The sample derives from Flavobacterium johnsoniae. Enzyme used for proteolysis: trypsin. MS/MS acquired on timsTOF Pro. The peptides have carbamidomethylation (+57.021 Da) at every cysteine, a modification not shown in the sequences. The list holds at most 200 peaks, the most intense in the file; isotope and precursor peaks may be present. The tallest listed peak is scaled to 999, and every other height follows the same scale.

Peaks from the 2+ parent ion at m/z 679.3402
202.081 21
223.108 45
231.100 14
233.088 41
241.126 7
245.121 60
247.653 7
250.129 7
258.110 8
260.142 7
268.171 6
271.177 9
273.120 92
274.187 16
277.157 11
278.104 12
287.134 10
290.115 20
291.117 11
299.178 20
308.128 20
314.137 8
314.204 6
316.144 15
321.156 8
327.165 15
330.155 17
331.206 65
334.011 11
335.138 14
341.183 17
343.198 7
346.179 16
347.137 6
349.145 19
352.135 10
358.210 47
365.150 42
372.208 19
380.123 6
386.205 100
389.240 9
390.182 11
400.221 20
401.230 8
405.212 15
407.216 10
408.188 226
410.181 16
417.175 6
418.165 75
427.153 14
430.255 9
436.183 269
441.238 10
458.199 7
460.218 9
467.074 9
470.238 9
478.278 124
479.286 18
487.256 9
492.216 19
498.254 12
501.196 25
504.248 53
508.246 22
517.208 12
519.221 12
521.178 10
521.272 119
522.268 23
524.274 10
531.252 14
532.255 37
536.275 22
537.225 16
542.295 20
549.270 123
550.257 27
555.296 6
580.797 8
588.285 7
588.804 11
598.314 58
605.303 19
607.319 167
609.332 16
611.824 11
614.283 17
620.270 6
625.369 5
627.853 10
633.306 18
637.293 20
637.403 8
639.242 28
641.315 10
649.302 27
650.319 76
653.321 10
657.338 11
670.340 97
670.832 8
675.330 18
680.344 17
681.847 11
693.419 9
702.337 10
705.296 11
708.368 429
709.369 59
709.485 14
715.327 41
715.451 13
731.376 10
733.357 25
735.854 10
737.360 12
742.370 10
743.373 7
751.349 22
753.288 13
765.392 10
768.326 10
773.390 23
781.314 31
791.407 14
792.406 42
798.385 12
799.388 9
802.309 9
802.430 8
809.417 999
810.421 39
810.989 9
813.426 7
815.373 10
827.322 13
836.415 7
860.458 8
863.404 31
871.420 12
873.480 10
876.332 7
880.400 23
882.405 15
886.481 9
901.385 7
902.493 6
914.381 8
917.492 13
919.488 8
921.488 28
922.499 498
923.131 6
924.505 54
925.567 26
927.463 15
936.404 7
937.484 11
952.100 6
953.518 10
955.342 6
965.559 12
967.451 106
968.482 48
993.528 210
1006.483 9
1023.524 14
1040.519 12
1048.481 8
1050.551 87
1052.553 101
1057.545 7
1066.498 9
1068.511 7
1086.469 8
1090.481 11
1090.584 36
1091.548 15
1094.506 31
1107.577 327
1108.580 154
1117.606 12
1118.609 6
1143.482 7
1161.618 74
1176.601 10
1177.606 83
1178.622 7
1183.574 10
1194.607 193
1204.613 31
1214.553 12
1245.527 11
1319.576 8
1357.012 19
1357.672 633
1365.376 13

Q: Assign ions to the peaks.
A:
274.187 y2 +VR
331.206 y3 +G
478.278 y4 +F
607.319 y5 +E
708.368 y6 +T
809.417 y7 +T
405.212 y7²⁺
922.499 y8 +I
993.528 y9 +A
1050.551 y10 +G
1107.577 y11 +G
1194.607 y12 +S
308.128 b3 +YSG
365.150 b4 +G
436.183 b5 +A
549.270 b6 +I
650.319 b7 +T
751.349 b8 +T
880.400 b9 +E
1183.574 b12 +FGV
346.179 y6-NH3²⁺
791.407 y7-H2O
1176.601 y12-H2O
1177.606 y12-NH3
588.804 y12-H2O²⁺
233.088 b2-H2O
290.115 b3-H2O
347.137 b4-H2O
418.165 b5-H2O
531.252 b6-H2O
733.357 b8-H2O
1066.498 b11-H2O
223.108 a2
408.188 a5
521.272 a6
670.340 p-H2O²⁺
670.832 p-NH3²⁺
1357.672 p
202.081 SGG internal
273.120 SGGA internal
343.198 GAIT internal
479.286 y4 M+1
709.369 y6 M+1
810.421 y7 M+1
1108.580 y11 M+1

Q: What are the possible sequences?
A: YSGGAITTEFGVR
Probability correct: 99%

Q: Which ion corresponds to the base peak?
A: The peak at m/z 809.417 belongs to y7, i.e. the last 7 residues (TTEFGVR), charge 1+.

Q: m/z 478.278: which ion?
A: What appears at m/z 478.278 is y4, namely the last 4 residues (FGVR), charge 1+.

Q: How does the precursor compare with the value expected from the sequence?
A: The error is -1.1 ppm, given a calculated m/z of 679.3410.